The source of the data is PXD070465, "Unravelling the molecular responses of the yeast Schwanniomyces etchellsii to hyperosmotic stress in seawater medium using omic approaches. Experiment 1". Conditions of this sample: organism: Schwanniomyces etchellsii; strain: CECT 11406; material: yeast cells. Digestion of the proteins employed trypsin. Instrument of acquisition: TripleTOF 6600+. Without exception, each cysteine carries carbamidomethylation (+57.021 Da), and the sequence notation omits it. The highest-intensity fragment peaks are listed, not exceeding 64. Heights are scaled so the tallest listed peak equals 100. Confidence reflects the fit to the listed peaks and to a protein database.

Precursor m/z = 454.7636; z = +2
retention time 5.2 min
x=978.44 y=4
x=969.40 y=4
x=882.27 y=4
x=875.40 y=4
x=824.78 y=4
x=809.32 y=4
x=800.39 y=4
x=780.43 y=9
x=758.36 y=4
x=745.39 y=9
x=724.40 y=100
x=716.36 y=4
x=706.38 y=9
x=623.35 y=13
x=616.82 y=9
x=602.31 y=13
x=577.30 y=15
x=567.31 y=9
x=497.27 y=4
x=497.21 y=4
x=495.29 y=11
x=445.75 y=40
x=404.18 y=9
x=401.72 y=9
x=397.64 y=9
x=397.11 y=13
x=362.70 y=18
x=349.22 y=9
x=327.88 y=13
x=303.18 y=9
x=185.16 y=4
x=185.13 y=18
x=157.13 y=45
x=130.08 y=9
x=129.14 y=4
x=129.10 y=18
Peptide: ALTGAYGKK
Estimated confidence: probable, 95%
Modified residues: none
Chemical formula: C41H69N11O12
Calculated mass: 907.5127 Da
Precursor error: -0.1 ppm
Explained intensity: 59%
Bond coverage: 4 of 8
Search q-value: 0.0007
Neutral mass: 907.513 Da
Peak annotations: 724.40 -> y7 | 157.13 -> a2 | 445.75 -> precursor-H2O^2 | 185.13 -> b2 | 362.70 -> y7^2 | 577.30 -> b6 | 623.35 -> y6 | 495.29 -> y4 | 706.38 -> y7-H2O | 745.39 -> b8-NH3